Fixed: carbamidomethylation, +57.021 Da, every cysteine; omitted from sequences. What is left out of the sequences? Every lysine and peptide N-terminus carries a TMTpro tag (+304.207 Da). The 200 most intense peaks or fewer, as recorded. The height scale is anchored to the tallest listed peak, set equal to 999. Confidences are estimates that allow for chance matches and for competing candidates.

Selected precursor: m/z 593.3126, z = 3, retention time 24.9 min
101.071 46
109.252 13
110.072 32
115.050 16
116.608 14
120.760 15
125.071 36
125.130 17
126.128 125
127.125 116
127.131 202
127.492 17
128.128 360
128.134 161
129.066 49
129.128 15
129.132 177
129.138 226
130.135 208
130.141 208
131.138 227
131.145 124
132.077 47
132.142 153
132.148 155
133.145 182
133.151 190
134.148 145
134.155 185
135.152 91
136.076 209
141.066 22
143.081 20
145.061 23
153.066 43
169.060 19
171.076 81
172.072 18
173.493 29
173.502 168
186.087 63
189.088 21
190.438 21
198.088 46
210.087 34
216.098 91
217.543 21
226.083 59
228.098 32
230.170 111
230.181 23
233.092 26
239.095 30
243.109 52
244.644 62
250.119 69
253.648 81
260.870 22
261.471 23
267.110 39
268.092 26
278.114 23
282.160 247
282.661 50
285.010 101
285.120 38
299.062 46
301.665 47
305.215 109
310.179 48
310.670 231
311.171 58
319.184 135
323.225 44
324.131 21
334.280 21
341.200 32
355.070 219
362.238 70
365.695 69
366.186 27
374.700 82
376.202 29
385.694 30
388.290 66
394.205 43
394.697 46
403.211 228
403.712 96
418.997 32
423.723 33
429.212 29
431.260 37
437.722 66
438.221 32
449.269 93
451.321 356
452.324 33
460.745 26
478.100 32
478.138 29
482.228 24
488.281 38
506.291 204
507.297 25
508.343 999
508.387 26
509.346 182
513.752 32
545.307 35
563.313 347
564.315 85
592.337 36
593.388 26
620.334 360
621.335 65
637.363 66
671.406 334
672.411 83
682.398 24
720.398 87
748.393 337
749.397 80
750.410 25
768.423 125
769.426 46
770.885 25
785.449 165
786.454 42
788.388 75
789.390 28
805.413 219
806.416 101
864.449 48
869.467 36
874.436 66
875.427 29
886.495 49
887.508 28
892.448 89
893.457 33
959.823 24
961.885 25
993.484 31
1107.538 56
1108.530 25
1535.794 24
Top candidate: GSGGGQGSTNYGK
Chance of being right: 90%
Molecular formula: C62[13C]14H122N18[15N]4O26
Mass error: -5.2 ppm
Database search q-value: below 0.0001
Protein match: Heterogeneous nuclear ribonucleoprotein A/B (Hnrnpab, Q99020)
Residues: 259-271
Species: Mus musculus
Assigned peaks:
451.321  y1
508.343  y2
671.406  y3
785.449  y4
886.495  y5
362.238  b1
449.269  b2
506.291  b3
563.313  b4
620.334  b5
748.393  b6
805.413  b7
892.448  b8
1107.538  b10
768.423  y4-NH3
869.467  y5-NH3
431.260  b2-H2O
488.281  b3-H2O
545.307  b4-H2O
788.388  b7-NH3
874.436  b8-H2O
875.427  b8-NH3
592.337  a5
720.398  a6
864.449  a8
115.050  GG internal
145.061  SG internal
171.076  ST-H2O internal
172.072  GGG internal
186.087  GQ internal
189.088  ST internal
198.088  TN-H2O internal
216.098  TN internal
243.109  GGQ internal
250.119  NY-CO internal
278.114  NY internal
101.071  imm. Q
136.076  imm. Y
305.215  whole tag
126.128  reporter ion
127.125  reporter ion
127.131  reporter ion
128.128  reporter ion
128.134  reporter ion
129.128  reporter ion
129.132  reporter ion
129.138  reporter ion
130.135  reporter ion
130.141  reporter ion
131.138  reporter ion
131.145  reporter ion
132.142  reporter ion
132.148  reporter ion
133.145  reporter ion
133.151  reporter ion
134.148  reporter ion
134.155  reporter ion
135.152  reporter ion
452.324  y1 iso1
507.297  b3 iso1
509.346  y2 iso1
564.315  b4 iso1
621.335  b5 iso1
672.411  y3 iso1
749.397  b6 iso1
769.426  y4-NH3 iso1
786.454  y4 iso1
789.390  b7-NH3 iso1
806.416  b7 iso1
893.457  b8 iso1

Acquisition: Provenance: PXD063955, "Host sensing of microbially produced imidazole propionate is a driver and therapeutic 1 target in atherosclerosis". The sample was obtained from Mus musculus. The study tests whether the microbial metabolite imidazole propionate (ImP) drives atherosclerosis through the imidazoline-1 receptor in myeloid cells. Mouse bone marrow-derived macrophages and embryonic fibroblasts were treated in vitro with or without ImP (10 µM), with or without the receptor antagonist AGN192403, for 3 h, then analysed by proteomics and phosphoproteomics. The protease used was trypsin. MS/MS on Orbitrap Fusion, fragmentation by HCD.